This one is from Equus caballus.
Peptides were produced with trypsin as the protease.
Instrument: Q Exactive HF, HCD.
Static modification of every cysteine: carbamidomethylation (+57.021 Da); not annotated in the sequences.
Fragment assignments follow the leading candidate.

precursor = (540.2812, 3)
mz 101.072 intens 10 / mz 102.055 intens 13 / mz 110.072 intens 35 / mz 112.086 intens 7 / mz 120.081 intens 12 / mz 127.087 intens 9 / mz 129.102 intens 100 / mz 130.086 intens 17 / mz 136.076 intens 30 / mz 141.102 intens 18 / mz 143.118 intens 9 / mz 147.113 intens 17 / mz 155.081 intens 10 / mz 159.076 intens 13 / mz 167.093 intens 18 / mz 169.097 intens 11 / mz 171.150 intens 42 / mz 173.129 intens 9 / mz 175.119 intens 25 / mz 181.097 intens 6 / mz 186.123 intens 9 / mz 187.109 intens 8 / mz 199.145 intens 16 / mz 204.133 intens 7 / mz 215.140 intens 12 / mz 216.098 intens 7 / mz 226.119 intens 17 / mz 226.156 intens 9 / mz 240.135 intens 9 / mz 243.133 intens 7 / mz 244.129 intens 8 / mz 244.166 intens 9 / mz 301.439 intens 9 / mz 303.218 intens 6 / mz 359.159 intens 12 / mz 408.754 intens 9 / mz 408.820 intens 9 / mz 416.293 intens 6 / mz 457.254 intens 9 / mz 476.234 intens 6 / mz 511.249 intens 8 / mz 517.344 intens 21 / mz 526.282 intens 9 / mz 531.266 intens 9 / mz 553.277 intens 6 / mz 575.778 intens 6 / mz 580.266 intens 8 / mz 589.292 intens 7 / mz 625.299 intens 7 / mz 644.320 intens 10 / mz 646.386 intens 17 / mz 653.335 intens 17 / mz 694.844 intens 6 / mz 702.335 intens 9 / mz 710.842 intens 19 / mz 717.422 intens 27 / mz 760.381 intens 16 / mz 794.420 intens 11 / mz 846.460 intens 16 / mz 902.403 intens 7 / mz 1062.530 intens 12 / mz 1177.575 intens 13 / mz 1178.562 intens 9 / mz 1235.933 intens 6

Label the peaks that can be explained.
* 147.113 = y1
* 303.218 = y2
* 416.293 = y3
* 517.344 = y4
* 646.386 = y5
* 717.422 = y6
* 846.460 = y7
* 1062.530 = y9
* 1177.575 = y10
* 589.292 = y10++
* 653.335 = y11++
* 710.842 = y12++
* 760.381 = y13++
* 199.145 = b2
* 644.320 = b6
* 902.403 = b8
* 129.102 = y1-H2O
* 130.086 = y1-NH3
* 702.335 = y12-NH3++
* 171.150 = a2
* 102.055 = E immonium
* 112.086 = R-NH3 immonium

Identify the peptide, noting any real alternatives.
VVDKDSEEAETIRK
ID confidence: near certain, 99%

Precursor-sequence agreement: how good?
The calculated m/z comes out at 540.2809, for an error of +0.5 ppm.

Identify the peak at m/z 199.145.
m/z 199.145 is assigned as b2, that is, the first 2 residues (VV), charge 1+.